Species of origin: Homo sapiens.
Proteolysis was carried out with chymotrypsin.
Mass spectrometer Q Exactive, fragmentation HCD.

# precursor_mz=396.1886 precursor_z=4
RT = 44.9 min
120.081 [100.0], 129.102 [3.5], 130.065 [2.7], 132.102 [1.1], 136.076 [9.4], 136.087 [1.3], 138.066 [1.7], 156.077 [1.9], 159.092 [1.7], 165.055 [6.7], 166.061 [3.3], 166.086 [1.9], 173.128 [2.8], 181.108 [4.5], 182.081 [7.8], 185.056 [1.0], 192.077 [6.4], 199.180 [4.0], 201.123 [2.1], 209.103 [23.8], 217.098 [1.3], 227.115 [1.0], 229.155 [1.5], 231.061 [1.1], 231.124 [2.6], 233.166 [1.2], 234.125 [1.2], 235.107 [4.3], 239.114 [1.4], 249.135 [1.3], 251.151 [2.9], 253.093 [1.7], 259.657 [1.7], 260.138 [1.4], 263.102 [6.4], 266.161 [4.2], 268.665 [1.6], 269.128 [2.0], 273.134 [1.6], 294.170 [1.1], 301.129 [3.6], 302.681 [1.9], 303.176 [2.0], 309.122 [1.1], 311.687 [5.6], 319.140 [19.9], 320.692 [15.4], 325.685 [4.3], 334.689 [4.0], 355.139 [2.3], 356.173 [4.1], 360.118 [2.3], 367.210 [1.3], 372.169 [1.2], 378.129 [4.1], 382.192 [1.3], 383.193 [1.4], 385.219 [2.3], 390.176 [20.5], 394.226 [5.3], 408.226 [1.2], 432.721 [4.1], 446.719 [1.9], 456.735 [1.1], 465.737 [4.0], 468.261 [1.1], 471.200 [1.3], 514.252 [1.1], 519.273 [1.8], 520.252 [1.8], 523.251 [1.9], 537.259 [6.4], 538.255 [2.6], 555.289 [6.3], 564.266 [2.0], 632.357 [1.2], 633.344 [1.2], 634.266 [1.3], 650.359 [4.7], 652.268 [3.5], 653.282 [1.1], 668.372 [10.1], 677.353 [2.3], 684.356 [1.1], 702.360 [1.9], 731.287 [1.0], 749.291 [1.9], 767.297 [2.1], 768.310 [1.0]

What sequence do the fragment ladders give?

The precursor m/z of 396.1886 at charge 4+ translates to a neutral mass of 1580.725 Da.

y ions in order from the C-terminus, measured from water plus a proton (19.018):
y1 182.081: +163.063 = Y
y2 319.140: +137.059 = H
y3 390.176: +71.036 = A
y5 652.268: +262.092 = a gap, perhaps D + F, or M + M
y6 767.297: +115.029 = D
Gap from the last y ion to MH+: 814.44 = a gap that this step does not resolve

b ions: N-terminus first, starting mass one proton (1.007):
b2 266.161: +265.154 = a gap, perhaps H + K
b3 367.210: +101.049 = T
b4 468.261: +101.051 = T
b5 555.289: +87.028 = S
b6 668.372: +113.083 = L/I

The complement of y 767.297 lies 147.07 from b 668.372: F

Sequence with mass gaps: <gap 265.154>TTSLFD<gap 262.092>AHY. L = Leu or Ile.

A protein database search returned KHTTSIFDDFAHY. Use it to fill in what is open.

265.154 = KH (calculated 265.154)
262.092 = DF (calculated 262.095)
The whole peptide comes to 1580.726 Da, against 1580.725 measured.

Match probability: 0.99
Marked peaks: {"imm(F)": 120.08, "imm(Y)": 136.08, "int SI-CO": 173.13, "int AH-CO": 181.11, "y1": 182.08, "int SI": 201.12, "int AH": 209.10, "int DD": 231.06, "int FD-CO": 235.11, "int HT": 239.11, "b2-NH3": 249.14, "int FD": 263.10, "b2": 266.16, "y4^2+": 269.13, "y2-H2O": 301.13, "y2": 319.14, "b6-H2O^2+": 325.69, "b6^2+": 334.69, "int FAH": 356.17, "b3": 367.21, "y3-H2O": 372.17, "int FDD": 378.13, "y3": 390.18, "b7^2+": 408.23, "b8-H2O^2+": 456.74, "b8^2+": 465.74, "b4": 468.26, "int DFAH": 471.20, "b9^2+": 523.25, "b5": 555.29, "y5-H2O": 634.27, "b6-H2O": 650.36, "y5": 652.27, "b6": 668.37, "y6-H2O": 749.29, "y6": 767.30}